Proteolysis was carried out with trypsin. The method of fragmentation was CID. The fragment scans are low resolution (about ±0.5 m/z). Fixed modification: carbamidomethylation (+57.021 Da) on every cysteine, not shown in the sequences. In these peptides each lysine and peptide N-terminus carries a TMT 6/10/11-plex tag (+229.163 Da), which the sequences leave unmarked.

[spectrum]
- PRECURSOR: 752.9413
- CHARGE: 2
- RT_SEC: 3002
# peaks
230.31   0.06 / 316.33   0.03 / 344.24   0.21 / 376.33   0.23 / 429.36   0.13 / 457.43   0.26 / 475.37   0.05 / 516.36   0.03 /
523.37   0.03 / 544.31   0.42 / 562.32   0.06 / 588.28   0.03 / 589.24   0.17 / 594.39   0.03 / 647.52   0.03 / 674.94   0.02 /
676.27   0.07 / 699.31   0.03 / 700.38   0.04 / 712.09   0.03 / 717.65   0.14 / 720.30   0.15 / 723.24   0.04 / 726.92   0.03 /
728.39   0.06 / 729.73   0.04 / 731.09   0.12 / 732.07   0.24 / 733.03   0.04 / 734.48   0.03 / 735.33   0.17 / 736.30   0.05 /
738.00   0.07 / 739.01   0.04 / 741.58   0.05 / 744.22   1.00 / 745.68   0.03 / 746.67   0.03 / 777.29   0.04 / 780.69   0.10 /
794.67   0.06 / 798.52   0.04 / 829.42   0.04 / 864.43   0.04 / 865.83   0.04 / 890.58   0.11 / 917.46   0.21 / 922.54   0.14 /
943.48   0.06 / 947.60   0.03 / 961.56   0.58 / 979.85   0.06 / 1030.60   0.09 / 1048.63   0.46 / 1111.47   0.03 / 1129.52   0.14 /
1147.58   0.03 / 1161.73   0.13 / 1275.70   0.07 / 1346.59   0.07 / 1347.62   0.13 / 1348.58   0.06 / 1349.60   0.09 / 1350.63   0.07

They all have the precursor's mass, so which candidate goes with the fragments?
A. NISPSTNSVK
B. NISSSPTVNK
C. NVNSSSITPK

Option: A; peptide: NISPSTNSVK. How many b and y ions does each candidate match? 17 for A, 9 for B and 5 for C.

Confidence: confident, 99%
Annotation: 376.33 is y1, 475.37 is y2, 562.32 is y3, 864.43 is y6, 961.56 is y7, 1048.63 is y8, 1161.73 is y9, 344.24 is b1, 457.43 is b2, 544.31 is b3, 728.39 is b5, 829.42 is b6, 1030.60 is b8, 1129.52 is b9, 316.33 is a1, 429.36 is a2, 516.36 is a3, 744.22 is p-H2O^2+